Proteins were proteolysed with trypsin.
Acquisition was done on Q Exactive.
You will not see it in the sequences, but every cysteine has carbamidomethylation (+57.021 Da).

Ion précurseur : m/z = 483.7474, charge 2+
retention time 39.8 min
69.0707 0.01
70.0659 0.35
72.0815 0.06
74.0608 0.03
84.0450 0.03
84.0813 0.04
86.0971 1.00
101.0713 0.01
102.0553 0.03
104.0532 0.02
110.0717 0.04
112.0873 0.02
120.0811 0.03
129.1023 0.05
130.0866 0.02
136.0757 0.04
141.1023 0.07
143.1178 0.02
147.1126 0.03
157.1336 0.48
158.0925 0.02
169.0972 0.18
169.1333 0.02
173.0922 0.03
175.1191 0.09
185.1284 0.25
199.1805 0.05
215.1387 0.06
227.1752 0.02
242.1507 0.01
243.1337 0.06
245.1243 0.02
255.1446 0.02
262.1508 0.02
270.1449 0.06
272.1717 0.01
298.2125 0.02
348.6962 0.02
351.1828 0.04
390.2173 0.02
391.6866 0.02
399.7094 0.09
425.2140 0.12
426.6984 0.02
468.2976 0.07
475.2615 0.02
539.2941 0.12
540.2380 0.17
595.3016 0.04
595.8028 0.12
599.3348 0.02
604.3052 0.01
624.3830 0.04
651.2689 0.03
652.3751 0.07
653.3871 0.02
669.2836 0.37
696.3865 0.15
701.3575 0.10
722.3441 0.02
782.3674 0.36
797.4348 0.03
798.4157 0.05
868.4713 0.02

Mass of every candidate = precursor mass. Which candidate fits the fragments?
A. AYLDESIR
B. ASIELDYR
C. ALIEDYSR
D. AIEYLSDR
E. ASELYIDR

C, that is, ALIEDYSR. The b and y ion matches total 1 for A, 1 for B, 9 for C, 4 for D and 1 for E.

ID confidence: near certain, 99%
Labelled peaks: 175.1191 y1; 262.1508 y2; 425.2140 y3; 540.2380 y4; 669.2836 y5; 782.3674 y6; 391.6866 y6²⁺; 185.1284 b2; 298.2125 b3; 158.0925 y1-NH3; 245.1243 y2-NH3; 651.2689 y5-H2O; 157.1336 a2; 199.1805 int(LI-CO); 215.1387 int(IE-CO); 227.1752 int(LI); 243.1337 int(IE); 84.0450 imm(E-H2O); 86.0971 imm(L/I); 102.0553 imm(E); 112.0873 imm(R-NH3); 136.0757 imm(Y)